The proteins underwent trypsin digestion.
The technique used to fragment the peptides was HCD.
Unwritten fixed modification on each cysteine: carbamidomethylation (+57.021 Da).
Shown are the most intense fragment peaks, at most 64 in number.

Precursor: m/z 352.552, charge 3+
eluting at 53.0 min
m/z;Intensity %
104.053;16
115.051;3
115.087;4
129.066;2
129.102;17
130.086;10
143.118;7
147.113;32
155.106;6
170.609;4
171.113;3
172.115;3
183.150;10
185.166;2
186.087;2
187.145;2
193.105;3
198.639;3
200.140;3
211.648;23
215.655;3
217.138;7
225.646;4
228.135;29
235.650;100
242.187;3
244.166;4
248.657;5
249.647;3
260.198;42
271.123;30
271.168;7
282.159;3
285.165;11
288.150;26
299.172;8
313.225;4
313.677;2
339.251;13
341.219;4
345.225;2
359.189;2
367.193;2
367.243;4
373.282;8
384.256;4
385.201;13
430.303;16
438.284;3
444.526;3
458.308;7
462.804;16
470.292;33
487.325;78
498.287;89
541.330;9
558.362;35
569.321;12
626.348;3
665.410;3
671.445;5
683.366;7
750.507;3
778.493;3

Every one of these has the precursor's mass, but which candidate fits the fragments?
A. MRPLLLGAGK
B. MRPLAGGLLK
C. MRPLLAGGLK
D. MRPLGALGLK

B, peptide MRPLAGGLLK. The matched b and y ions number 9 for A, 21 for B, 10 for C and 14 for D.

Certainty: 99%
Assigned peaks: 104.053: imm(M) | 115.051: int GG | 129.066: int AG | 129.102: y1-H2O | 130.086: y1-NH3 | 143.118: int GL-CO | 147.113: y1 | 171.113: int GL | 186.087: int AGG | 187.145: y3 2+ | 193.105: b3 2+ | 215.655: y4 2+ | 228.135: int GGL | 235.650: y5-NH3 2+ | 242.187: y2-H2O | 244.166: y5 2+ | 249.647: b4 2+ | 260.198: y2 | 271.123: b2-NH3 | 285.165: b5 2+ | 288.150: b2 | 299.172: int LAGG | 313.677: b6 2+ | 341.219: int GGLL | 367.193: b3-H2O | 373.282: y3 | 385.201: b3 | 430.303: y4 | 438.284: int RPLA | 462.804: y9 2+ | 470.292: a4 | 487.325: y5 | 498.287: b4 | 541.330: a5 | 558.362: y6 | 569.321: b5 | 626.348: b6 | 671.445: y7 | 683.366: b7